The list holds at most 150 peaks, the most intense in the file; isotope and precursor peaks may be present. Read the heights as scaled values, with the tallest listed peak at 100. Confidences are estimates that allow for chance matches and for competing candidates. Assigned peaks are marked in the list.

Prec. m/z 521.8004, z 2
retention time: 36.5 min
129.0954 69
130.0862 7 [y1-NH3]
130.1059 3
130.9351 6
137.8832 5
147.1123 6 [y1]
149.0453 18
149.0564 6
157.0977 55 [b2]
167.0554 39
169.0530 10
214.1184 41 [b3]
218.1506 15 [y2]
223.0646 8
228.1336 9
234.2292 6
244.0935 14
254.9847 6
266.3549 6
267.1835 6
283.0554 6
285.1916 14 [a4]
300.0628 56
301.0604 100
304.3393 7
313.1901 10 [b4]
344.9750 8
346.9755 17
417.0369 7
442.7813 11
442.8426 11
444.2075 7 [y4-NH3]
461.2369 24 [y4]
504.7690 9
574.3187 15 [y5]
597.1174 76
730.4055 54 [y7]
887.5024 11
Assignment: GVGVGVINEAK (prob. 99%)
Mods: none | Chemical formula: C45H79N13O15 | Theoretical neutral mass: 1041.5819 Da | Mass error: +4.2 ppm | Bond coverage: 7 of 10 | Precursor neutral mass: 1041.586 Da | Specificity: one end was not made by the enzyme

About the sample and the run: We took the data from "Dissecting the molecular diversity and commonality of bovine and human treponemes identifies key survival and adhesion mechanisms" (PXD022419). The sample was digested using trypsin. The instrument was Q Exactive.